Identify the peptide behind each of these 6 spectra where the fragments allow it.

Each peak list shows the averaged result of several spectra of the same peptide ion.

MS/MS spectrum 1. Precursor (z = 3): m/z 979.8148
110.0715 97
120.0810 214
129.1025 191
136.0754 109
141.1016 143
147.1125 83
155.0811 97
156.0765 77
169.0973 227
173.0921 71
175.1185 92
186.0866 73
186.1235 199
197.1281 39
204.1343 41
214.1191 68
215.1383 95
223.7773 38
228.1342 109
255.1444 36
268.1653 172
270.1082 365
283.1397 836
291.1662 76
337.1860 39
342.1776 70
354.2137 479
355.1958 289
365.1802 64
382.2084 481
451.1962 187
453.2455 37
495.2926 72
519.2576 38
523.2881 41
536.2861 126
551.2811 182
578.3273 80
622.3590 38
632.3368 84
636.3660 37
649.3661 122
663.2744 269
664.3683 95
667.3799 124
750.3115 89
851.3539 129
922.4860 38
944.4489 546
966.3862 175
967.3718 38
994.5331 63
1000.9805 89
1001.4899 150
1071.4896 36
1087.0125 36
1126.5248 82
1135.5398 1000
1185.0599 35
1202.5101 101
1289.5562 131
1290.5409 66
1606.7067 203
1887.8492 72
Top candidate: ATLPAN[+0.9840]VPGDIPAIGFISHVDTSPDC[+57.0215]SGK
P(correct): 0.99
Chemical formula: C128H201N33O44S; Order not fixed by the main ion series: A1-T2, L3-N6, G9-D10, P12-I14, G15-S18, H19-V20, P24-D25
Peak identities: 147.1125 = y1; 204.1343 = y2; 291.1662 = y3; 451.1962 = y4; 663.2744 = y6; 750.3115 = y7; 851.3539 = y8; 966.3862 = y9; 1202.5101 = y11; 1606.7067 = y15; 944.4489 = y18²⁺; 1000.9805 = y19²⁺; 1087.0125 = y21²⁺; 1135.5398 = y22²⁺; 1185.0599 = y23²⁺; 173.0921 = b2; 129.1025 = y1-H2O; 186.1235 = y2-H2O; 1126.5248 = y22-H2O²⁺; 155.0811 = b2-H2O; 268.1653 = b3-H2O; 551.2811 = b6-H2O; 141.1016 = internal PA-CO; 169.0973 = internal PA; 197.1281 = internal VP; 215.1383 = internal TL; 270.1082 = internal PGD; 110.0715 = H immonium; 120.0810 = F immonium; 1001.4899 = y19²⁺ iso1

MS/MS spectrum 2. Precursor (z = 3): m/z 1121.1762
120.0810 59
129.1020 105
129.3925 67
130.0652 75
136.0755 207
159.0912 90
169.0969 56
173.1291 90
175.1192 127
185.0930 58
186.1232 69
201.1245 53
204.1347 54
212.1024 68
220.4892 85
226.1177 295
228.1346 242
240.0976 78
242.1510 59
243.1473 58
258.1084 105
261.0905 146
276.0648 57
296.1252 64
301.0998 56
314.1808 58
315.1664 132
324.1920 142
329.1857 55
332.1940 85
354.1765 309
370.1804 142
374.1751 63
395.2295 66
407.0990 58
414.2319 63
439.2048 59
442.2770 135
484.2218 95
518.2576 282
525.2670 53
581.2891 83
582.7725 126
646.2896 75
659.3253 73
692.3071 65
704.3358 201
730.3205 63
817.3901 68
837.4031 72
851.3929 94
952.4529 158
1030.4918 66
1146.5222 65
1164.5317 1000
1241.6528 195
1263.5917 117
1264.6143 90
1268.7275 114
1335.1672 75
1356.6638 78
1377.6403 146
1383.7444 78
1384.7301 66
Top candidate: C[+57.0215]LIN[+0.9840]PQQYEAM[+15.9949]YQQSINVPDTFWGEQGK
P(correct): 0.70
Lower-ranked matches: C[+57.0215]LINPQQYEAM[+15.9949]YQQSIN[+0.9840]VPDTFWGEQGK 0.15; another sequence or form 0.15
Localization is not certain.
Peak identities for the leading candidate: 204.1347 = y2; 332.1940 = y3; 518.2576 = y5; 704.3358 = y6; 851.3929 = y7; 952.4529 = y8; 1164.5317 = y10; 582.7725 = y10²⁺; 1263.5917 = y11; 1377.6403 = y12; 129.1020 = y1-H2O; 186.1232 = y2-H2O; 314.1808 = y3-H2O; 315.1664 = y3-NH3; 1146.5222 = y10-H2O; 484.2218 = b4-H2O; 837.4031 = b7-H2O; 173.1291 = internal SI-CO; 201.1245 = internal SI; 226.1177 = internal PQ; 228.1346 = internal IN; 240.0976 = internal EQ-H2O; 258.1084 = internal EQ; 329.1857 = internal QSI; 354.1765 = internal PQQ; 414.2319 = internal SINV; 646.2896 = internal PQQYE; 120.0810 = F immonium; 136.0755 = Y immonium; 159.0912 = W immonium; 1264.6143 = y11 iso1

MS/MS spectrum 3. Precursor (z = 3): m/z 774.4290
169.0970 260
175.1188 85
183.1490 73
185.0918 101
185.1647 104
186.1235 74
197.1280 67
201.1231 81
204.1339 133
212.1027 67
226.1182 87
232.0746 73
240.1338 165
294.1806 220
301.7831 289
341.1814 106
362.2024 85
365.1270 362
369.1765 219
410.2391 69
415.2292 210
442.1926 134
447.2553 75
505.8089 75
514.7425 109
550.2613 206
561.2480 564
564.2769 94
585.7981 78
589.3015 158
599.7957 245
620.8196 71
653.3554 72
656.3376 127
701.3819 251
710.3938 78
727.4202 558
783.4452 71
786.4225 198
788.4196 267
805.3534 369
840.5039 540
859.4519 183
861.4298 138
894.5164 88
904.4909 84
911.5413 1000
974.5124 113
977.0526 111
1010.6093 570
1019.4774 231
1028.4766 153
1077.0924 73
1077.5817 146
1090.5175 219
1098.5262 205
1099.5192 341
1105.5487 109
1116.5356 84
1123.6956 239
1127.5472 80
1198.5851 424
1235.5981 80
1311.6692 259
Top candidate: APAEPQRYDAVLVAIGRVPNGK
P(correct): 0.99
Chemical formula: C103H169N31O30; Order not fixed by the main ion series: A1-P2, P5-D9, G16-R17, P19-N20, G21-K22
Peak identities: 204.1339 = y2; 415.2292 = y4; 727.4202 = y7; 840.5039 = y8; 911.5413 = y9; 1010.6093 = y10; 505.8089 = y10²⁺; 1123.6956 = y11; 977.0526 = y18²⁺; 1077.0924 = y20²⁺; 169.0970 = b2; 240.1338 = b3; 369.1765 = b4; 1028.4766 = b9; 514.7425 = b9²⁺; 1099.5192 = b10; 550.2613 = b10²⁺; 1198.5851 = b11; 599.7957 = b11²⁺; 1311.6692 = b12; 656.3376 = b12²⁺; 904.4909 = b17²⁺; 186.1235 = y2-H2O; 710.3938 = y7-NH3; 894.5164 = y9-NH3; 341.1814 = a4; 197.1280 = internal VP; 212.1027 = internal PN; 226.1182 = internal PQ; 1077.5817 = y20²⁺ iso1

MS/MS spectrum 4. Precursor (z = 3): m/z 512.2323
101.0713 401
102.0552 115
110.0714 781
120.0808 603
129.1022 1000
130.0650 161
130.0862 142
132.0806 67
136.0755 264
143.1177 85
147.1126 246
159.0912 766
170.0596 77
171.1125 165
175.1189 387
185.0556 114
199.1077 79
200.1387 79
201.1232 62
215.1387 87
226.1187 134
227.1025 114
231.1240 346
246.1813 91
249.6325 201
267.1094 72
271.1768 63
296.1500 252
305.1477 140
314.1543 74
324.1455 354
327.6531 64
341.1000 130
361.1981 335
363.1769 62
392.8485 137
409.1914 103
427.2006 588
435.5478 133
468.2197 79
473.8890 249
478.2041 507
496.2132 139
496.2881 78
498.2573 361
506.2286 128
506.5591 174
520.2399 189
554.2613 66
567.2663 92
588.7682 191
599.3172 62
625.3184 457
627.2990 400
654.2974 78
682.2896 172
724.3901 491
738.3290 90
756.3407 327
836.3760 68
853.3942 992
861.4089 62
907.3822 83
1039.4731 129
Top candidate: DDKHWPEEHWR
P(correct): 0.99
Chemical formula: C69H91N21O20; Order not fixed by the main ion series: none
Peak identities: 175.1189 = y1; 361.1981 = y2; 498.2573 = y3; 249.6325 = y3²⁺; 627.2990 = y4; 314.1543 = y4²⁺; 756.3407 = y5; 853.3942 = y6; 427.2006 = y6²⁺; 1039.4731 = y7; 520.2399 = y7²⁺; 588.7682 = y8²⁺; 392.8485 = y8³⁺; 435.5478 = y9³⁺; 473.8890 = y10³⁺; 496.2132 = b4; 682.2896 = b5; 305.1477 = y4-H2O²⁺; 738.3290 = y5-H2O; 478.2041 = b4-H2O; 468.2197 = a4; 654.2974 = a5; 506.2286 = p-H2O³⁺; 506.5591 = p-NH3³⁺; 199.1077 = internal PE-CO; 227.1025 = internal PE; 267.1094 = internal EH; 296.1500 = internal HW-CO; 324.1455 = internal HW; 567.2663 = internal DKHW; 102.0552 = E immonium; 110.0714 = H immonium; 159.0912 = W immonium

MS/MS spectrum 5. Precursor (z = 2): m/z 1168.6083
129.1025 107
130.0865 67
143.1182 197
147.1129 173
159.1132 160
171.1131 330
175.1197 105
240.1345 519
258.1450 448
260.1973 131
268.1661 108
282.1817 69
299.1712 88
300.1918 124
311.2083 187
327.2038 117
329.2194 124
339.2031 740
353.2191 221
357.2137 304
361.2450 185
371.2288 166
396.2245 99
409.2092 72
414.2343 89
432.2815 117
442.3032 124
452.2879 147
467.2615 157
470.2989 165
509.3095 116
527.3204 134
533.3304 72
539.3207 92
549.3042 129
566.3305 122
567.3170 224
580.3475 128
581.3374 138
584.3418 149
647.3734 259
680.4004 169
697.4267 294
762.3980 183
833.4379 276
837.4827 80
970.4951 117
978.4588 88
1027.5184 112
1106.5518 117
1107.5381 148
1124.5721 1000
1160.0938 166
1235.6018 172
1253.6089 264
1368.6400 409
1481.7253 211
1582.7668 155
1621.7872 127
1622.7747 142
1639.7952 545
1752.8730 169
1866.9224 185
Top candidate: AVSVLNLGTIDEPGHADNTATLK
P(correct): 0.99
Chemical formula: C100H166N28O36; Order not fixed by the main ion series: A1-V2
Peak identities: 147.1129 = y1; 260.1973 = y2; 361.2450 = y3; 432.2815 = y4; 533.3304 = y5; 647.3734 = y6; 762.3980 = y7; 833.4379 = y8; 970.4951 = y9; 1027.5184 = y10; 1124.5721 = y11; 1253.6089 = y12; 1368.6400 = y13; 1481.7253 = y14; 1582.7668 = y15; 1639.7952 = y16; 1752.8730 = y17; 1866.9224 = y18; 171.1131 = b2; 258.1450 = b3; 357.2137 = b4; 470.2989 = b5; 584.3418 = b6; 697.4267 = b7; 129.1025 = y1-H2O; 130.0865 = y1-NH3; 1106.5518 = y11-H2O; 1107.5381 = y11-NH3; 1235.6018 = y12-H2O; 1621.7872 = y16-H2O; 1622.7747 = y16-NH3; 240.1345 = b3-H2O; 339.2031 = b4-H2O; 452.2879 = b5-H2O; 566.3305 = b6-H2O; 567.3170 = b6-NH3; 680.4004 = b7-NH3; 837.4827 = b9-H2O; 143.1182 = a2; 329.2194 = a4; 442.3032 = a5; 1160.0938 = p-NH3²⁺; 282.1817 = internal SVL-H2O; 300.1918 = internal SVL; 327.2038 = internal VLN; 414.2343 = internal SVLN

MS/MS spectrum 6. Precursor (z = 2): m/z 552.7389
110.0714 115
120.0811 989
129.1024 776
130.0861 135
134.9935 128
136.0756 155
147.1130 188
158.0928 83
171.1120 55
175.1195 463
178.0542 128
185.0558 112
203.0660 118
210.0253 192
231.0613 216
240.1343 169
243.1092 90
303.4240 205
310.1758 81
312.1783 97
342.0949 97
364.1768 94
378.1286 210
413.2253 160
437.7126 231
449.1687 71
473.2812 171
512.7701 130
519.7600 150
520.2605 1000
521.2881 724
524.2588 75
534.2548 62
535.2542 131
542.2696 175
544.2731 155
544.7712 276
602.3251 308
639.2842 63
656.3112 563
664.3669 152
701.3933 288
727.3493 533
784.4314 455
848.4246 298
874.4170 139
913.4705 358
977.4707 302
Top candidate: DDFANETHR
P(correct): 0.99
Chemical formula: C45H65N15O18; Order not fixed by the main ion series: none
Peak identities: 175.1195 = y1; 312.1783 = y2; 413.2253 = y3; 542.2696 = y4; 656.3112 = y5; 727.3493 = y6; 364.1768 = y6²⁺; 874.4170 = y7; 437.7126 = y7²⁺; 231.0613 = b2; 378.1286 = b3; 449.1687 = b4; 158.0928 = y1-NH3; 524.2588 = y4-H2O; 639.2842 = y5-NH3; 203.0660 = a2; 110.0714 = H immonium; 120.0811 = F immonium

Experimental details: organism=Escherichia coli. Precursors were fragmented using HCD.